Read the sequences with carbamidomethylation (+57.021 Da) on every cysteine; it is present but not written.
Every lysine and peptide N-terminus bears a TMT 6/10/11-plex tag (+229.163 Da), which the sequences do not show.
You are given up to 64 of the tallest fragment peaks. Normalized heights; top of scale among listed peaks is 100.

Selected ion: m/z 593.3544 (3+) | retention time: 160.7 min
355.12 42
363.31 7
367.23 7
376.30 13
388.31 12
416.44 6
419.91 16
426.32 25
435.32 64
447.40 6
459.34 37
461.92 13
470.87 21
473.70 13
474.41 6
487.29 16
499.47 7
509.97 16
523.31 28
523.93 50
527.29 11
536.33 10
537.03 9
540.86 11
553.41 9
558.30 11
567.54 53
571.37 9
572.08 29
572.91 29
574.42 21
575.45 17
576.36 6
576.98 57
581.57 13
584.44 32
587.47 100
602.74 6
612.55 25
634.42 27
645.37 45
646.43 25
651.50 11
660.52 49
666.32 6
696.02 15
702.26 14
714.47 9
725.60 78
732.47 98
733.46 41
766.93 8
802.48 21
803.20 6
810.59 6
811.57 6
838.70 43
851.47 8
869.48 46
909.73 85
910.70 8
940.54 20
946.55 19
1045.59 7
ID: VLGLLLAHSADVNAR (near certain, 99%)
Mods: only the fixed ones; Chemical formula: C76[13C]4H137N22[15N]O22; Mass error: +0.0 ppm; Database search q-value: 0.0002; Source protein: Serine/threonine-protein phosphatase 6 regulatory ankyrin repeat subunit C (ANKRD52, Q8NB46); Organism: Homo sapiens; Measured neutral mass: 1777.041 Da
Peak annotations:
b5²⁺: 363.31
y8-H2O²⁺: 426.32
y8²⁺: 435.32
y4: 459.34
y9-H2O²⁺: 461.92
y9²⁺: 470.87
b3: 499.47
b8²⁺: 523.93
y10²⁺: 527.29
b9²⁺: 567.54
y5: 574.42
parent-H2O³⁺: 587.47
b4: 612.55
y6: 645.37
y6 iso1: 646.43
b11-H2O²⁺: 651.50
b11²⁺: 660.52
y7-H2O: 714.47
b5 or y14²⁺: 725.60
y7: 732.47
y7 iso1: 733.46
b13²⁺: 766.93
b14²⁺: 802.48
b6: 838.70
y8-H2O: 851.47
y8: 869.48
b7: 909.73
b7 iso1: 910.70
y9: 940.54

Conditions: The sample is from Homo sapiens. Sample conditions: run type: fraction series; strain: Jurkat; material: cells; health: T-cell acute lymphoblastic leukemia cell line; time: 4 hours; tmt channels: vehicle (DMSO) x3, ALV1 1 µM, ALV2 1 µM; fraction: 18. The protease used was trypsin. Note that the data were acquired on Orbitrap Fusion Lumos with CID fragmentation. Fragment tolerance: 0.5 m/z.